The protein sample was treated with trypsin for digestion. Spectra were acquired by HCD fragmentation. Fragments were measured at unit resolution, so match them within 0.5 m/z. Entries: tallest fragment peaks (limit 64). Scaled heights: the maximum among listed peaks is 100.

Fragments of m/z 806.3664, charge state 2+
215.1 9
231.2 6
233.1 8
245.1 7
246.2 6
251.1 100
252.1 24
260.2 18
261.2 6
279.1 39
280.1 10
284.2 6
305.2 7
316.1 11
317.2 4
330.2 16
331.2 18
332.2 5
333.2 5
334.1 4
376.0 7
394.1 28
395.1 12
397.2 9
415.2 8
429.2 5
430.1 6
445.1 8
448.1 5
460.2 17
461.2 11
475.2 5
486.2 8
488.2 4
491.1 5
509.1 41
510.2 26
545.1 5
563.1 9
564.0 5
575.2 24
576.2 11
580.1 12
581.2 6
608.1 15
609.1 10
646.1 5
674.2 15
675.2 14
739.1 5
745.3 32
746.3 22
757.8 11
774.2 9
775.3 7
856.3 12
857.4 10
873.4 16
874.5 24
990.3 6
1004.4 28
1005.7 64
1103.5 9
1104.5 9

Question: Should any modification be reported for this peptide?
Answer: No reportable modification.

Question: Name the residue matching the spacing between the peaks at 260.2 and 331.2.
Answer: The spacing of 71.0 matches alanine (A), whose residue mass is 71.0.

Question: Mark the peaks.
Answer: {"260.2": "y2 +IK", "331.2": "y3 +A", "460.2": "y4 +E", "575.2": "y5 +D", "674.2": "y6 +V", "745.3": "y7 +A", "873.4": "y8 +Q", "1004.4": "y9 +M", "1103.5": "y10 +V", "279.1": "b2 +DY", "394.1": "b3 +D", "509.1": "b4 +D", "608.1": "b5 +V", "739.1": "b6 +M", "856.3": "y8-NH3", "376.0": "b3-H2O", "491.1": "b4-H2O", "251.1": "a2", "580.1": "a5", "576.2": "y5 13C"}

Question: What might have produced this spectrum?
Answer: DYDDVMQAVDEAIK, firm